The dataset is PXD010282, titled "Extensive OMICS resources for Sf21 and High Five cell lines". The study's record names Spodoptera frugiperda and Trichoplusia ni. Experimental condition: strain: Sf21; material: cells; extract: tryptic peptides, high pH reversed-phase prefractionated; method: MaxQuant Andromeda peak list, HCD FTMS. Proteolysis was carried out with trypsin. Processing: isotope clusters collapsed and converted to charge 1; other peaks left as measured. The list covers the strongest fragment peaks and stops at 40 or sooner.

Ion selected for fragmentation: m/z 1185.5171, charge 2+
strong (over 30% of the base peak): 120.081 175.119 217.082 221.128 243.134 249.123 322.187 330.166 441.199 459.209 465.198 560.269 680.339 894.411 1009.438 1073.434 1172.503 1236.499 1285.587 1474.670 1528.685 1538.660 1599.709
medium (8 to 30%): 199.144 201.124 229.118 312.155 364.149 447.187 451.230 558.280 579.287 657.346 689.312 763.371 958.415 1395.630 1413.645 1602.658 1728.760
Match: TFTDLEADQLYDM[+15.9949]MTQEFR
Match probability: 50%
Lower-ranked matches: TFTDLEADQLYDMM[+15.9949]TQEFR [50%]
The site of the modification is ambiguous.
Observed mass: 2369.020 Da
Fragment annotation under the best match:
| m/z | ion |
|---|---|
| 120.081 | imm F |
| 175.119 | y1 |
| 221.128 | a2 |
| 249.123 | b2 |
| 312.155 | int(TDL-H2O) |
| 322.187 | y2 |
| 330.166 | int(TDL) |
| 364.149 | int(FTD) |
| 447.187 | b4-H2O |
| 451.230 | y3 |
| 459.209 | int(TDLE) |
| 465.198 | b4 |
| 560.269 | b5-H2O |
| 579.287 | y4 |
| 680.339 | y5 |
| 689.312 | b6-H2O |
| 894.411 | y7-CH4SO |
| 958.415 | y7 |
| 1009.438 | y8-CH4SO |
| 1073.434 | y8 |
| 1172.503 | y9-CH4SO |
| 1236.499 | y9 |
| 1285.587 | y10-CH4SO |
| 1413.645 | y11-CH4SO |
| 1599.709 | y13-CH4SO |
| 1728.760 | y14-CH4SO |